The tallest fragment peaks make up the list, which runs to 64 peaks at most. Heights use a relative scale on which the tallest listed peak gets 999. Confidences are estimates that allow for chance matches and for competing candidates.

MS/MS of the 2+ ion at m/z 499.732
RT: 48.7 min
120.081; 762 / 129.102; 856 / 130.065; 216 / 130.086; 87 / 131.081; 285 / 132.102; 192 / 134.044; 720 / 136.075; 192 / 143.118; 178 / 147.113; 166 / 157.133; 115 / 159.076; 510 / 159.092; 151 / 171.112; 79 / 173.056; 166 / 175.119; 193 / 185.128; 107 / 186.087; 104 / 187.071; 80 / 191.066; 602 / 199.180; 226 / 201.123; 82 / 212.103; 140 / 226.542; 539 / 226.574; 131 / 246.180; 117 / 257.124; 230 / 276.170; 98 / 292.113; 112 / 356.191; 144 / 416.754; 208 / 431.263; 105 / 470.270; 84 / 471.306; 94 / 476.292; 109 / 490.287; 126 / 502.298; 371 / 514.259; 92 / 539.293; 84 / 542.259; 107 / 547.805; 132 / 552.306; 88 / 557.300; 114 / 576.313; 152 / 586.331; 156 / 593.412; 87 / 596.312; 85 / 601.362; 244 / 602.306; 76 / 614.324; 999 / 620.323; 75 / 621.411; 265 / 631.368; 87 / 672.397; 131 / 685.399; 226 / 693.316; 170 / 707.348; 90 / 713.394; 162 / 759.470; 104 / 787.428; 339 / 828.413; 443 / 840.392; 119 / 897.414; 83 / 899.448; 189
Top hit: TGFKWSTGD, 0.99
Backbone bonds with an ion: 7 of 8 | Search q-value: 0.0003 | From protein: ABC transporter substrate-binding protein (CBS1_04840, A0ABX5QRL8) | Protein's organism: Fervidobacterium changbaicum | Observed mass: 997.449 Da | Residues the ladder does not order: K4-W5
Annotated peaks:
120.081; 762 (immonium F) / 129.102; 856 (unassigned) / 130.065; 216 (unassigned) / 130.086; 87 (unassigned) / 131.081; 285 (a2) / 132.102; 192 (unassigned) / 134.044; 720 (y1) / 136.075; 192 (unassigned) / 143.118; 178 (unassigned) / 147.113; 166 (unassigned) / 157.133; 115 (unassigned) / 159.076; 510 (b2) / 159.092; 151 (immonium W) / 171.112; 79 (unassigned) / 173.056; 166 (y2-H2O) / 175.119; 193 (unassigned) / 185.128; 107 (unassigned) / 186.087; 104 (unassigned) / 187.071; 80 (unassigned) / 191.066; 602 (y2) / 199.180; 226 (unassigned) / 201.123; 82 (unassigned) / 212.103; 140 (unassigned) / 226.542; 539 (unassigned) / 226.574; 131 (unassigned) / 246.180; 117 (unassigned) / 257.124; 230 (unassigned) / 276.170; 98 (unassigned) / 292.113; 112 (y3) / 356.191; 144 (unassigned) / 416.754; 208 (unassigned) / 431.263; 105 (unassigned) / 470.270; 84 (unassigned) / 471.306; 94 (unassigned) / 476.292; 109 (unassigned) / 490.287; 126 (unassigned) / 502.298; 371 (unassigned) / 514.259; 92 (unassigned) / 539.293; 84 (unassigned) / 542.259; 107 (unassigned) / 547.805; 132 (unassigned) / 552.306; 88 (unassigned) / 557.300; 114 (unassigned) / 576.313; 152 (unassigned) / 586.331; 156 (unassigned) / 593.412; 87 (unassigned) / 596.312; 85 (unassigned) / 601.362; 244 (unassigned) / 602.306; 76 (b5-H2O) / 614.324; 999 (unassigned) / 620.323; 75 (b5) / 621.411; 265 (unassigned) / 631.368; 87 (unassigned) / 672.397; 131 (unassigned) / 685.399; 226 (unassigned) / 693.316; 170 (y6) / 707.348; 90 (b6) / 713.394; 162 (unassigned) / 759.470; 104 (unassigned) / 787.428; 339 (unassigned) / 828.413; 443 (unassigned) / 840.392; 119 (y7) / 897.414; 83 (y8) / 899.448; 189 (unassigned)

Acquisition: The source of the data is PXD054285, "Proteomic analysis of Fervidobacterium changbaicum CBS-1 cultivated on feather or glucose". Taxon: Fervidobacterium changbaicum. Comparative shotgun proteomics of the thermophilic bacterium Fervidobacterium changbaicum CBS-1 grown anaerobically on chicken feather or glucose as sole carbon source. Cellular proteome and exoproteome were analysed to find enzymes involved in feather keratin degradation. Experimental condition: strain: CBS-1; genome: CP026721. Digest: trypsin. Spectra were acquired on Orbitrap Exploris 480.